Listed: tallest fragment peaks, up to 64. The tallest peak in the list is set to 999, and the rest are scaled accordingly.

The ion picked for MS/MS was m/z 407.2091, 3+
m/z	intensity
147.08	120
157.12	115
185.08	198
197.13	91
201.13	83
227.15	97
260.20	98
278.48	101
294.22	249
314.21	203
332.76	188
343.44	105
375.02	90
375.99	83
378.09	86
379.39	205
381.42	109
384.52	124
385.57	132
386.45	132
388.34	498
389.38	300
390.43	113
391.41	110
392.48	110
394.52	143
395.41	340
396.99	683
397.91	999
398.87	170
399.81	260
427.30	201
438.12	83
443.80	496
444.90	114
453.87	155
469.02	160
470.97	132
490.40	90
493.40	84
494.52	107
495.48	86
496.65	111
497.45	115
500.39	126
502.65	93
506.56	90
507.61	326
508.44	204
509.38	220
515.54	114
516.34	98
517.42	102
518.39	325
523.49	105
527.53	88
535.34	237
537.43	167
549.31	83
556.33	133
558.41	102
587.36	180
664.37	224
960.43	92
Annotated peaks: 147.08 y1, 260.20 y2, 388.34 y3, 535.34 y4, 664.37 y5, 332.76 y5²⁺, 396.99 y6²⁺, 453.87 y7²⁺, 518.39 y8²⁺, 185.08 b2, 314.21 b3, 427.30 b4, 556.33 b5, 343.44 b6²⁺, 960.43 b8, 537.43 b9²⁺
Match: ALEIEEM[Oxidation]QLK
Probability: 0.99
PTMs: oxidation on M7; Molecular formula: C52H90N12O19S; Precursor error: -9.1 ppm; Intensity explained: 32%; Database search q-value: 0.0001; Neutral mass: 1218.605 Da; Order taken from the database: A1-L2

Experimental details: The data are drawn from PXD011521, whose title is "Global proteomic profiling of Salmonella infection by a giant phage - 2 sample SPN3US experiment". The protease here was trypsin. Spectra from LTQ Orbitrap Velos. Fragments were measured at unit resolution, so match them within 0.5 m/z.